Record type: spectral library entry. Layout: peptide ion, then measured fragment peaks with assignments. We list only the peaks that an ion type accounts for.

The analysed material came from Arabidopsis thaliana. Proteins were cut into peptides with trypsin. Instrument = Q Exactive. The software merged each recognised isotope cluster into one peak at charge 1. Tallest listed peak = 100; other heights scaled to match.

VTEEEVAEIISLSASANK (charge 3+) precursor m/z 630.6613
129.102 9 [y1-H2O]
143.117 21 [internal-VA-CO]
147.112 7 [y1]
171.112 5 [internal-VA]
173.128 35 [a2]
183.112 9 [b2-H2O]
201.086 6 [internal-AE]
201.122 35 [b2]
259.091 7 [internal-EE]
261.155 10 [y2]
332.191 4 [y3]
419.224 10 [y4]
459.206 4 [b4]
489.183 7 [internal-TEEE]
490.259 9 [y5]
577.291 52 [y6]
588.248 7 [b5]
690.375 23 [y7]
758.354 24 [b7]
777.405 100 [y8]
869.384 22 [b8-H2O]
887.391 33 [b8]
890.490 26 [y9]
1000.477 11 [b9]
Confidence: 99%

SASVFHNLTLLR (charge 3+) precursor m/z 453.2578
120.080 13 [imm. F]
131.081 58 [a2]
159.075 23 [b2]
159.112 17 [internal-SV-CO]
175.118 12 [y1]
187.107 7 [internal-SV]
228.096 3 [b3-H2O]
246.107 3 [b3]
252.107 4 [internal-HN]
257.138 6 [internal-FH-CO]
271.175 3 [y2-NH3]
285.133 18 [internal-FH]
288.201 4 [y2]
327.164 1 [b4-H2O]
365.191 2 [internal-HNL]
399.175 4 [internal-FHN]
401.284 9 [y3]
424.756 1 [y7-H2O++]
425.249 3 [y7-NH3++]
471.233 4 [internal-SVFH]
498.290 2 [y8-H2O++]
502.332 23 [y4]
615.415 21 [y5]
712.432 4 [y6-NH3]
729.457 70 [y6]
849.487 2 [y7-NH3]
866.515 100 [y7]
996.559 5 [y8-NH3]
1013.583 68 [y8]
1112.650 8 [y9]
1181.663 4 [y10-H2O]
1199.682 38 [y10]
1252.706 2 [y11-H2O]
1270.717 7 [y11]
Confidence: 99%

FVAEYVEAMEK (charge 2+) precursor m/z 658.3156
120.080 35 [imm. F]
129.102 7 [y1-H2O]
136.075 8 [imm. Y]
147.112 13 [y1]
171.112 2 [internal-VA]
201.087 3 [internal-AE]
219.148 80 [a2]
229.117 3 [internal-VE]
247.143 22 [b2]
318.180 12 [b3]
345.165 3 [y6-NH3++]
407.193 5 [y3]
478.233 10 [y4]
607.275 8 [y5]
706.341 18 [y6]
869.405 29 [y7]
998.447 17 [y8]
1069.483 100 [y9]
Confidence: 99%